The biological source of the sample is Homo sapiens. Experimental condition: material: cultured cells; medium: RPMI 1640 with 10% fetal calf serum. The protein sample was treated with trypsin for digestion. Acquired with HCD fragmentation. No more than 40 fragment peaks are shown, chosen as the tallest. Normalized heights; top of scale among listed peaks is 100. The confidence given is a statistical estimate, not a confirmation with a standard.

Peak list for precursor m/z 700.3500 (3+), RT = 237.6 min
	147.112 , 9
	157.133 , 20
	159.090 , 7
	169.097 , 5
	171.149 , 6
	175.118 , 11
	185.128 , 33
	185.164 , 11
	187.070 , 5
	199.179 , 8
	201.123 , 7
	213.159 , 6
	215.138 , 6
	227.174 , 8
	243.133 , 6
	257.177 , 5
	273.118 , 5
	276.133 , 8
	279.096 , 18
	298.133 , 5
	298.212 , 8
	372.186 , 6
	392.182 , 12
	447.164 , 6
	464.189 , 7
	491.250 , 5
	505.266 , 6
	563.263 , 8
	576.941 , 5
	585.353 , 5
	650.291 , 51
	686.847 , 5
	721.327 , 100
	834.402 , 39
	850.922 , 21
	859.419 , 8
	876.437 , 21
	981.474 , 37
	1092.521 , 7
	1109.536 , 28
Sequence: YDLLVSNAIQFLASVC[Carbamidomethyl]ER via the M+1 peak (55%) or YDLLVSN[Deamidated]AIQFLASVC[Carbamidomethyl]ER (30%)
The extra dalton could be deamidation or an isotope peak.
From protein: Exportin-2 (CSE1L, P55060)
Protein positions: 310-327
Measured neutral mass: 2098.028 Da (M+1 peak)
Marked peaks, taking the likeliest candidate:
157.133: internal-AI-CO
175.118: y1
185.128: internal-AI
185.164: internal-LV-CO
199.179: internal-LL-CO
213.159: internal-LV
227.174: internal-LL
273.118: internal-SNA
276.133: internal-QF
279.096: b2
372.186: internal-VSNA
392.182: b3
447.164: y3-NH3
464.189: y3
491.250: y8^2
505.266: b4
563.263: y4
650.291: y5
721.327: y6
834.402: y7
859.419: b8-NH3
876.437: b8
981.474: y8
1092.521: y9-NH3
1109.536: y9